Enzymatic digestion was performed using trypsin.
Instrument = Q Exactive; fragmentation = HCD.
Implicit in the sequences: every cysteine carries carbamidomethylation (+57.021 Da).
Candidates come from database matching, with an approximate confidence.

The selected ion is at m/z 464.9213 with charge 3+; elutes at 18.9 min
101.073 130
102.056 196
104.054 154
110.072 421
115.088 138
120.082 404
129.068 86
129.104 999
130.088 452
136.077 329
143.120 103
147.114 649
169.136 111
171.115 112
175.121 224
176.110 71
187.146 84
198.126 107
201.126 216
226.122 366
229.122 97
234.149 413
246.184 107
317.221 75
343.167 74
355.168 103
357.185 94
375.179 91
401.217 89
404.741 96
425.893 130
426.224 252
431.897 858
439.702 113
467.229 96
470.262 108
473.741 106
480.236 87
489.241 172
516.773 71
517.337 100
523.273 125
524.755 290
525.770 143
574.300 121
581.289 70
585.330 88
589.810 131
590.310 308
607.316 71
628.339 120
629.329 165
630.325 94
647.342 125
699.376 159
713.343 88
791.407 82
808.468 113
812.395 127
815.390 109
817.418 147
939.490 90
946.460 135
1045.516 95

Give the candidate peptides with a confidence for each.
  VPQEMGPHTVAVK (confidence 0.99)

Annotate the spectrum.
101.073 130 immonium Q
102.056 196 immonium E
104.054 154 immonium M
110.072 421 immonium H
115.088 138 none
120.082 404 none
129.068 86 none
129.104 999 y1-H2O
130.088 452 y1-NH3
136.077 329 none
143.120 103 none
147.114 649 y1
169.136 111 a2
171.115 112 none
175.121 224 none
176.110 71 none
187.146 84 none
198.126 107 none
201.126 216 none
226.122 366 none
229.122 97 none
234.149 413 none
246.184 107 y2
317.221 75 y3
343.167 74 none
355.168 103 none
357.185 94 none
375.179 91 none
401.217 89 none
404.741 96 y8 2+
425.893 130 none
426.224 252 none
431.897 858 y12 3+
439.702 113 none
467.229 96 none
470.262 108 y9 2+
473.741 106 none
480.236 87 none
489.241 172 none
516.773 71 none
517.337 100 y5
523.273 125 none
524.755 290 none
525.770 143 none
574.300 121 none
581.289 70 none
585.330 88 none
589.810 131 y11-H2O 2+
590.310 308 none
607.316 71 none
628.339 120 none
629.329 165 none
630.325 94 none
647.342 125 y12 2+
699.376 159 none
713.343 88 none
791.407 82 none
808.468 113 y8
812.395 127 none
815.390 109 none
817.418 147 none
939.490 90 none
946.460 135 none
1045.516 95 none